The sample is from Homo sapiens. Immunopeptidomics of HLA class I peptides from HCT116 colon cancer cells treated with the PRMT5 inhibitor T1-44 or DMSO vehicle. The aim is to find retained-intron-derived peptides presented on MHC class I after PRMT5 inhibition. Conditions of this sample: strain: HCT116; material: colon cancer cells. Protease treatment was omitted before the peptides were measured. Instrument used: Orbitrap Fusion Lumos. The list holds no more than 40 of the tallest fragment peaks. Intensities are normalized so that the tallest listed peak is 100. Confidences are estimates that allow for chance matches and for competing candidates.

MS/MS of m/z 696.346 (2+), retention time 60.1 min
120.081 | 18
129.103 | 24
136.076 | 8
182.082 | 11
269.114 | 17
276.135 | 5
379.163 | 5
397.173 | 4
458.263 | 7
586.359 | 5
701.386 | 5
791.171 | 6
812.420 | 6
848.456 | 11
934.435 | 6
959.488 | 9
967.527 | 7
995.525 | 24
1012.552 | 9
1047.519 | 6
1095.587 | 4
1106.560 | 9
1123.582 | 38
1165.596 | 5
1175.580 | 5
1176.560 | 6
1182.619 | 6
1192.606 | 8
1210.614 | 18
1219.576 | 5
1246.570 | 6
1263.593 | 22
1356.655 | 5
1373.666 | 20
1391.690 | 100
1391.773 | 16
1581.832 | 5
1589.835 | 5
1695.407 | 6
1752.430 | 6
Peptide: KSELKDFFQSY (very high, 99%)
Mods: none; Share of listed intensity explained: 73%; Bond coverage: 10 of 10; Protein: Ras GTPase-activating protein-binding protein 1 (G3BP1, Q13283); Species: Homo sapiens; Observed mass: 1390.677 Da
Fragment ions:
182.082: y1
269.114: y2
397.173: y3
934.435: y7
1047.519: y8
1176.560: y9
1263.593: y10
458.263: b4
586.359: b5
701.386: b6
848.456: b7
995.525: b8
1123.582: b9
1210.614: b10
379.163: y3-H2O
1246.570: y10-NH3
1106.560: b9-NH3
1192.606: b10-H2O
967.527: a8
1095.587: a9
1182.619: a10
1391.690: precursor
276.135: internal-FQ
120.081: immonium F
136.076: immonium Y